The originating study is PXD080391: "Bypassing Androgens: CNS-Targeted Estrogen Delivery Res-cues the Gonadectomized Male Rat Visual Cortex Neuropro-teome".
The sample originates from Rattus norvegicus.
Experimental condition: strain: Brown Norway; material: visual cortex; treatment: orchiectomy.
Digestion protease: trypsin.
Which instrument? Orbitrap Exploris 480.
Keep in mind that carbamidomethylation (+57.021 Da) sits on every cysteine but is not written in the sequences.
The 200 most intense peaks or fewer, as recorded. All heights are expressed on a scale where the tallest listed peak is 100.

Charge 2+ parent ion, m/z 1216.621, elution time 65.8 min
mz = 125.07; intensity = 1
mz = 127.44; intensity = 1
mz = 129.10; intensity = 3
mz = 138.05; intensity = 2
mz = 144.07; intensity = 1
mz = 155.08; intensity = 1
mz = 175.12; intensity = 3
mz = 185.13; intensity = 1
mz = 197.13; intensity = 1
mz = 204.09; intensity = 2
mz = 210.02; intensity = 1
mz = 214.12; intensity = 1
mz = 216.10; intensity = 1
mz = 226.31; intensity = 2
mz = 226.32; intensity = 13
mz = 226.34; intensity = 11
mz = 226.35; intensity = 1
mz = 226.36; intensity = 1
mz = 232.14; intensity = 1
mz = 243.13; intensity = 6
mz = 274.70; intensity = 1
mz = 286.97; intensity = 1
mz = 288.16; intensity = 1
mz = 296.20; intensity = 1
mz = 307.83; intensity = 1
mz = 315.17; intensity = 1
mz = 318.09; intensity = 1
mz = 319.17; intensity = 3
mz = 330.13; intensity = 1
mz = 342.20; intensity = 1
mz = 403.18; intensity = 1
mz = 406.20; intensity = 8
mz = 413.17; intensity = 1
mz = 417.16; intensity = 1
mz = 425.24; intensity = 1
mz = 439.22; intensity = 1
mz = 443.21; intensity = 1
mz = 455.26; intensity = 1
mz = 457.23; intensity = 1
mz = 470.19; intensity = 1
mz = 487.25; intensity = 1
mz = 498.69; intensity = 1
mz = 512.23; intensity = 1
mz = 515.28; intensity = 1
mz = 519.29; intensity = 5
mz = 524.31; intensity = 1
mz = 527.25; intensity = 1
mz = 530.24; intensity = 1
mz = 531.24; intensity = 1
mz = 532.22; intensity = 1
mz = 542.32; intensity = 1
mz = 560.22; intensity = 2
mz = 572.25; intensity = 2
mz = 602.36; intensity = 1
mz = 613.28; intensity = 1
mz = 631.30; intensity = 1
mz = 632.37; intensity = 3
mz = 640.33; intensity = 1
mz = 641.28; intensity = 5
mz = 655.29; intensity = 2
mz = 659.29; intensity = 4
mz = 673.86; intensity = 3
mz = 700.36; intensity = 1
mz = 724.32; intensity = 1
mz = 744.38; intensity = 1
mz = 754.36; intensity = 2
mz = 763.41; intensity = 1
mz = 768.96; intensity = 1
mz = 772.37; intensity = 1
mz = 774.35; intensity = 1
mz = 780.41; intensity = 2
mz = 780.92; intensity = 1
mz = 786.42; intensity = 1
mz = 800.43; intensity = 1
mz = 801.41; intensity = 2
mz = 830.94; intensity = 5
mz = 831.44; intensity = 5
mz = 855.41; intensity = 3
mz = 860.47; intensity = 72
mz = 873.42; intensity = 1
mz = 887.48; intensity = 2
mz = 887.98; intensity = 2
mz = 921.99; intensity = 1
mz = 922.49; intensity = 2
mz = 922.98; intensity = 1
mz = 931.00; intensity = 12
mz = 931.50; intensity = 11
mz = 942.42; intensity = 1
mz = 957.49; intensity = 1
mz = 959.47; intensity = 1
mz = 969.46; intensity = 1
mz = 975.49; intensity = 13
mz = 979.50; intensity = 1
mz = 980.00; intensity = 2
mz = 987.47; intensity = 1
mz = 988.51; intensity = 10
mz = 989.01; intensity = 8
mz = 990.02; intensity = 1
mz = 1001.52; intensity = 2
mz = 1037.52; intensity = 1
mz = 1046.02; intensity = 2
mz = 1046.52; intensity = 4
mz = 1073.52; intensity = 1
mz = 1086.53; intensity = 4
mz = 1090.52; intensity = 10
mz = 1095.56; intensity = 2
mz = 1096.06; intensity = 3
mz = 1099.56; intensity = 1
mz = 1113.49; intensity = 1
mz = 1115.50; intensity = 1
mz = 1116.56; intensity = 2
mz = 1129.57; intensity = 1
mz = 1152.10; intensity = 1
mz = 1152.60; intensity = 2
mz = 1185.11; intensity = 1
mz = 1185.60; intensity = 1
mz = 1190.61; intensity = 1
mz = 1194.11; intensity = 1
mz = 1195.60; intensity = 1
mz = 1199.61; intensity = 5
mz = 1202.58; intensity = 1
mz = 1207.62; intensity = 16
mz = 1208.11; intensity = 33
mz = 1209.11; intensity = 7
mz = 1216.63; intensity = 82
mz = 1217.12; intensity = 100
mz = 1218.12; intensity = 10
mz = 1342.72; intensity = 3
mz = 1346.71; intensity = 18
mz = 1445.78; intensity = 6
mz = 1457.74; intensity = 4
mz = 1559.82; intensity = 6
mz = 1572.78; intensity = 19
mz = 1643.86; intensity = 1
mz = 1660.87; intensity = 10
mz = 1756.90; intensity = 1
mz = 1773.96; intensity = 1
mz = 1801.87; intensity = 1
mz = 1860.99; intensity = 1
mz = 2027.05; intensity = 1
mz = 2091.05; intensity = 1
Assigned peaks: {"175.12": "y1 +R", "232.14": "y2 +G", "319.17": "y3 +S", "406.20": "y4 +S", "519.29": "y5 +L", "632.37": "y6 +L", "763.41": "y7 +M", "860.47": "y8 +P", "975.49": "y9 +D", "1090.52": "y10 +D", "1346.71": "y12 +KK", "673.86": "y12++", "1445.78": "y13 +V", "1559.82": "y14 +N", "780.41": "y14++", "1660.87": "y15 +T", "830.94": "y15++", "1773.96": "y16 +I", "887.48": "y16++", "1860.99": "y17 +S", "931.00": "y17++", "988.51": "y18++ +D", "2091.05": "y19 +D", "1046.02": "y19++", "1095.56": "y20++ +V", "1152.10": "y21++ +L", "243.13": "b2 +EL", "342.20": "b3 +V", "457.23": "b4 +D", "572.25": "b5 +D", "659.29": "b6 +S", "772.37": "b7 +I", "873.42": "b8 +T", "987.47": "b9 +N", "1086.53": "b10 +V", "1342.72": "b12 +KK", "1457.74": "b13 +D", "1572.78": "b14 +D", "2027.05": "b18", "1129.57": "b21++ +SSG", "921.99": "y17-H2O++", "922.49": "y17-NH3++", "979.50": "y18-H2O++", "980.00": "y18-NH3++", "439.22": "b4-H2O", "641.28": "b6-H2O", "754.36": "b7-H2O", "855.41": "b8-H2O", "969.46": "b9-H2O", "631.30": "a6", "744.38": "a7", "959.47": "a9", "1207.62": "p-H2O++", "1208.11": "p-NH3++", "1216.63": "p++", "214.12": "NV internal", "216.10": "TN internal", "288.16": "LSS internal", "315.17": "TNV internal", "318.09": "DDS internal", "330.13": "VDD internal", "417.16": "VDDS internal", "443.21": "LVDD internal", "487.25": "KKDD internal", "780.92": "y14++ isotope", "831.44": "y15++ isotope", "887.98": "y16++ isotope", "922.98": "y17-NH3++ isotope", "931.50": "y17++ isotope", "989.01": "y18++ isotope", "1046.52": "y19++ isotope", "1096.06": "y20++ isotope", "1152.60": "y21++ isotope", "1217.12": "p++ isotope"}
Top candidate: ELVDDSITNVKKDDPMLLSSGR (very high)
PTMs: none
Species: Rattus norvegicus
Stretches of unproven order: none